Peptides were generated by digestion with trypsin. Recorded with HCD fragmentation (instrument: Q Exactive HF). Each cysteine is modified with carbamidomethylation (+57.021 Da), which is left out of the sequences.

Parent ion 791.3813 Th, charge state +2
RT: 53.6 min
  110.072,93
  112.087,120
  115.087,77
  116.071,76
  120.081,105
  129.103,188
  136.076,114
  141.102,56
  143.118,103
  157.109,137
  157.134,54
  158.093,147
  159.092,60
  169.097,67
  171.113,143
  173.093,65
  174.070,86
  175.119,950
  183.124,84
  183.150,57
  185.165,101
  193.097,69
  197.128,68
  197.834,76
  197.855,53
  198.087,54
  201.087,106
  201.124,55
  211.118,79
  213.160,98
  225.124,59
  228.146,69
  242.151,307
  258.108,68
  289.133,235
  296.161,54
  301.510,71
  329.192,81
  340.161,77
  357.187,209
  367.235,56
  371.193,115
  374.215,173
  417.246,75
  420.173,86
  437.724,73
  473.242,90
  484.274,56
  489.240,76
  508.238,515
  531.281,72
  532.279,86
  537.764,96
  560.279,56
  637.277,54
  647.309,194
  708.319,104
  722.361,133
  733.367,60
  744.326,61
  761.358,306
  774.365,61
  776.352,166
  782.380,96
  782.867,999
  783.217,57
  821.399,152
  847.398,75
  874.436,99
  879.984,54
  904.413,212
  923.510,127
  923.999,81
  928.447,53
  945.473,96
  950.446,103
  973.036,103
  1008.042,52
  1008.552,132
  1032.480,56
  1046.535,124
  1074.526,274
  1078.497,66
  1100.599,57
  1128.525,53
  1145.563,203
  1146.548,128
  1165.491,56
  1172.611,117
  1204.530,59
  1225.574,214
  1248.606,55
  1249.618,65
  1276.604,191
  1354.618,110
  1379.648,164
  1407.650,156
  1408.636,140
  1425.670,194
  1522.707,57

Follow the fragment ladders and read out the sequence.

Neutral precursor mass: 1580.748 Da, from m/z 791.3813 at charge 2+.

The y ladder begins at 19.018 (water plus a proton) and is read from the C-terminus:
y1 175.119: +156.101 = R
y? 508.238: +333.119 = a gap that may be M(+15.99) + W (this step gives no order)
y? 637.277: +129.039 = E
y? 708.319: +71.042 = A
y? 821.399: +113.080 = L/I
y? 950.446: +129.047 = E
y? 1078.497: +128.051 = Q
y? 1225.574: +147.077 = F
y? 1354.618: +129.044 = E
y? 1425.670: +71.052 = A
Delta (MH+ - last y): 156.09 = R

From a start of one proton (1.007), the b ions read from the N-terminal end:
b2 228.146: +227.139 = a gap that may be A + R, or L/I + N, or Q + V (this step gives no order)
b3 357.187: +129.041 = E
b? 761.358: +404.171 = residues not identified by this step
b? 874.436: +113.078 = L/I
b? 945.473: +71.037 = A
b? 1074.526: +129.053 = E
b? 1145.563: +71.037 = A
b? 1276.604: +131.041 = M
b? 1407.650: +131.046 = M
Taking water and the last b ion from MH+ leaves 156.09 = R

Sequence matched: RAEFQEIAEAMMR (theoretical mass 1580.744 Da). Caveat: nothing in these steps tells L from I.

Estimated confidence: very high, 99%
Labelled peaks:
782.867 precursor-NH3++
175.119 y1+
508.238 y4+
761.358 b6+
1074.526 b9+
289.133 y2-NH3+
1225.574 y10+
357.187 b3+
1145.563 b10+
1425.670 y12+
1276.604 b11+
1379.648 a12+
1407.650 b12+
821.399 y7+
158.093 y1-NH3+
1408.636 y12-NH3+
157.109 y1-H2O+
1046.535 a9+
112.087 imm. R-NH3
371.193 internal-QEI
1354.618 y11+
201.087 internal-AE
120.081 imm. F
708.319 y6+
950.446 y8+
874.436 b7+
537.764 b9++
782.380 precursor-H2O++
945.473 b8+
473.242 b8++
420.173 y3-NH3+
329.192 a3+
211.118 b2-NH3+
340.161 b3-NH3+
437.724 b7++
228.146 b2+
258.108 internal-QE
1078.497 y9+
1249.618 a11+ 13C
173.093 internal-AE-CO
744.326 b6-NH3+
733.367 a6+
1248.606 a11+
637.277 y5+
928.447 b8-NH3+
1128.525 b10-NH3+